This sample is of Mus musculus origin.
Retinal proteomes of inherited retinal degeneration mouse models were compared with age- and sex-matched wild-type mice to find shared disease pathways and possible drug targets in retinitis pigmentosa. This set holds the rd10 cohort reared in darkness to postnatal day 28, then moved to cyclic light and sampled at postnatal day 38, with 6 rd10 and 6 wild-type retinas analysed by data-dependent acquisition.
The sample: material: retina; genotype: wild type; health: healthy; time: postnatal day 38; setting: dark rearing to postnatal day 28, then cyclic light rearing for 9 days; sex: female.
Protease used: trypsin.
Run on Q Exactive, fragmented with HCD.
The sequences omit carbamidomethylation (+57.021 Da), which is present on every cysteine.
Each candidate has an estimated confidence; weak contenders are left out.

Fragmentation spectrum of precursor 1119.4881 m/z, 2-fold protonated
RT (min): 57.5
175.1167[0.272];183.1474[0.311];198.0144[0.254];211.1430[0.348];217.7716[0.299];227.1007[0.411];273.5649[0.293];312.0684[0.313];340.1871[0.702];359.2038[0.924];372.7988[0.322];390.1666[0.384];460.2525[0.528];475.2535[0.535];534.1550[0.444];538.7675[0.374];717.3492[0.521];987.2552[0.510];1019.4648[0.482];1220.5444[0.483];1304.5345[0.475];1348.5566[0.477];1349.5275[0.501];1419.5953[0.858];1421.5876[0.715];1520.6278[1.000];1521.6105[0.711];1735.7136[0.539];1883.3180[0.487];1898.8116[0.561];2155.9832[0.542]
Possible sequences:
1. LPEYSQTAEEEEDQETPSR: 0.99
Modified residues: none | Formula: C92H140N24O41 | Share of listed intensity explained: 58% | Bonds covered: 11 of 18 | Protein's organism: Mus musculus
Labelled peaks: 175.1167 y1, 359.2038 y3, 460.2525 y4, 717.3492 y6, 1348.5566 y11, 1419.5953 y12, 1520.6278 y13, 1735.7136 y15, 1898.8116 y16, 211.1430 b2, 340.1871 b3, 1019.4648 b9, 1521.6105 b13, 183.1474 a2, 227.1007 int(PE), 390.1666 int(PEY)